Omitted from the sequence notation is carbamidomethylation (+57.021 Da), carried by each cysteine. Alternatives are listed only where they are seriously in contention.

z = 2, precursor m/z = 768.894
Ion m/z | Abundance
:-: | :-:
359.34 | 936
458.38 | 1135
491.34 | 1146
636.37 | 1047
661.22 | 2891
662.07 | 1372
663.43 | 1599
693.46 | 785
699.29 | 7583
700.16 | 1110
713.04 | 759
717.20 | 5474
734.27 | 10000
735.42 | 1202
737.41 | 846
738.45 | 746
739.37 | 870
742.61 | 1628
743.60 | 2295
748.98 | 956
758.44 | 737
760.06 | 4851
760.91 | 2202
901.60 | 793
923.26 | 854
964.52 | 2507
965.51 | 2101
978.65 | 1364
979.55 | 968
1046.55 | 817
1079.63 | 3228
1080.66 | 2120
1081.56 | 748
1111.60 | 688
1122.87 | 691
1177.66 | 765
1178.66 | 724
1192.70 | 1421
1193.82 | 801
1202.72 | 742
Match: TDKITGWVNYPSR
Reliability: 0.99
Lower-ranked matches: none found
Elemental formula: C69H105N19O21; Calculated monoisotopic mass: 1535.7732 Da; Intensity explained: 30%; Bonds covered: 6 of 12; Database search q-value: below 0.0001
Fragment ions: y3 (359.34), b4 (458.38), y5 (636.37), y11^2+ (661.22), parent-H2O^2+ (760.06), b8 (901.60), y8 (978.65), y8 M+1 (979.55), y9 (1079.63), y9 M+1 (1080.66), b10 (1178.66), y10 (1192.70), y10 M+1 (1193.82)

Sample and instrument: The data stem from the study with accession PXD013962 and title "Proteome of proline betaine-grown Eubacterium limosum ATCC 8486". Taxon: Eubacterium limosum. Conditions of this sample: strain: ATCC 8486; material: cells; medium: defined medium with 50 mM proline betaine; treatment: growth substrate proline betaine. Proteins were cut into peptides with trypsin. What were the spectra measured on? Orbitrap Fusion. Expect fragment mass errors of up to 0.5 m/z.